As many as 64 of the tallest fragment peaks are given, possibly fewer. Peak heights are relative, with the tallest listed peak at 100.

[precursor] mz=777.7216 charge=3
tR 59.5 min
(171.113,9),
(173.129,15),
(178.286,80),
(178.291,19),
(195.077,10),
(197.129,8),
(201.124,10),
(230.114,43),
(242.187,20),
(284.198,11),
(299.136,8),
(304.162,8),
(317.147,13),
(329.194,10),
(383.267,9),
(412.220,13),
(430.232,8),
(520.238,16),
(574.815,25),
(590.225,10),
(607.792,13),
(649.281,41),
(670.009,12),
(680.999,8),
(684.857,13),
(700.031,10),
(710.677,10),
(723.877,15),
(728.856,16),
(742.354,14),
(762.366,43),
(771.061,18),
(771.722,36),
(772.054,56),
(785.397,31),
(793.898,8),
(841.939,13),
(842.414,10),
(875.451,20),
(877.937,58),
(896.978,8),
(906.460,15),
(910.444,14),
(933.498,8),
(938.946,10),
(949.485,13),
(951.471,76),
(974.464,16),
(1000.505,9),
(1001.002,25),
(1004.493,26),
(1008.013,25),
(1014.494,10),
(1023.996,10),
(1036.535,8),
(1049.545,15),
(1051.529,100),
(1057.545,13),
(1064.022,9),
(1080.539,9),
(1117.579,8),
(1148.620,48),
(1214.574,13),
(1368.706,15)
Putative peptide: SEKPM[Oxidation]LSPQAELELLETDER
Match probability: 0.90
Alternative assignments: nothing close
PTMs: oxidation on M5 | Chemical formula: C98H163N25O38S | Monoisotopic mass: 2330.1312 Da | Mass error: +5.1 ppm | Matched intensity: 28% | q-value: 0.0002 | Protein: Der GTPase-activating protein YihI (yihI, Q8X8G9) | Residues: 87-106 | Neutral mass: 2330.143 Da | Order not shown by the fragments: S1-Q9, A10-E11, T17-D18, E19-R20
Peaks accounted for:
(171.113,9) unassigned,
(173.129,15) unassigned,
(178.286,80) unassigned,
(178.291,19) unassigned,
(195.077,10) unassigned,
(197.129,8) unassigned,
(201.124,10) unassigned,
(230.114,43) unassigned,
(242.187,20) unassigned,
(284.198,11) unassigned,
(299.136,8) unassigned,
(304.162,8) y(2),
(317.147,13) unassigned,
(329.194,10) unassigned,
(383.267,9) unassigned,
(412.220,13) unassigned,
(430.232,8) unassigned,
(520.238,16) y(4),
(574.815,25) unassigned,
(590.225,10) unassigned,
(607.792,13) b(11)++,
(649.281,41) y(5),
(670.009,12) unassigned,
(680.999,8) unassigned,
(684.857,13) unassigned,
(700.031,10) unassigned,
(710.677,10) unassigned,
(723.877,15) unassigned,
(728.856,16) b(13)++,
(742.354,14) unassigned,
(762.366,43) y(6),
(771.061,18) unassigned,
(771.722,36) parent-H2O+++,
(772.054,56) parent-H2O+++ isotope,
(785.397,31) b(14)++,
(793.898,8) unassigned,
(841.939,13) b(15)++,
(842.414,10) unassigned,
(875.451,20) y(7),
(877.937,58) unassigned,
(896.978,8) unassigned,
(906.460,15) b(16)++,
(910.444,14) unassigned,
(933.498,8) unassigned,
(938.946,10) unassigned,
(949.485,13) unassigned,
(951.471,76) unassigned,
(974.464,16) unassigned,
(1000.505,9) unassigned,
(1001.002,25) unassigned,
(1004.493,26) y(8),
(1008.013,25) unassigned,
(1014.494,10) b(9),
(1023.996,10) unassigned,
(1036.535,8) unassigned,
(1049.545,15) unassigned,
(1051.529,100) unassigned,
(1057.545,13) unassigned,
(1064.022,9) unassigned,
(1080.539,9) unassigned,
(1117.579,8) y(9),
(1148.620,48) unassigned,
(1214.574,13) b(11),
(1368.706,15) unassigned

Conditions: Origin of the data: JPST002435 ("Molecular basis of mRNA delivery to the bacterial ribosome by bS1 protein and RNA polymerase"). The sample analysed here came from Escherichia coli. Experimental condition: fraction: peptide SEC fraction 8. Proteins were proteolysed with trypsin. Fragmentation: HCD; instrument: Orbitrap Fusion Lumos.